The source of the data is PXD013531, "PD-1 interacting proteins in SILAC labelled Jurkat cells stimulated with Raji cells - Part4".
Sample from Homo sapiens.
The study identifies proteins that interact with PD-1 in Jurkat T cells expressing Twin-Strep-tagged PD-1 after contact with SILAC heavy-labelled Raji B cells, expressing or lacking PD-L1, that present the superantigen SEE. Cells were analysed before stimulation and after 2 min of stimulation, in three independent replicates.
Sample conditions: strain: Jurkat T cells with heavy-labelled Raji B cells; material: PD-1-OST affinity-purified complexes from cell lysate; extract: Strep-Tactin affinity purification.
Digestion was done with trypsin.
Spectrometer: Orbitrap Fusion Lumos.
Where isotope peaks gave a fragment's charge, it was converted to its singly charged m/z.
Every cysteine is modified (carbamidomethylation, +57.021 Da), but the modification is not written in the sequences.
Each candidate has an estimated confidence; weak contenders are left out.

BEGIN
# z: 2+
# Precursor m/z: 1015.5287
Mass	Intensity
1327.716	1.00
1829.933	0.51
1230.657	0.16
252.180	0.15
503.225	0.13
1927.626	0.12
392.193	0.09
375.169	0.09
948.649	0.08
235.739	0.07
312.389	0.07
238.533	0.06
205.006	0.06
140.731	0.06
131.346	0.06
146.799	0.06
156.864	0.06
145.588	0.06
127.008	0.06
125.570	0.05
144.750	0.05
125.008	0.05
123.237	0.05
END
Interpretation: SLPYNQPGTCYTLVALPK(+8)
Match probability: 60%
Peak annotations: 1327.716 is y12, 1829.933 is y16, 1230.657 is y11, 252.180 is y2, 503.225 is internal PYNQ, 375.169 is internal PYN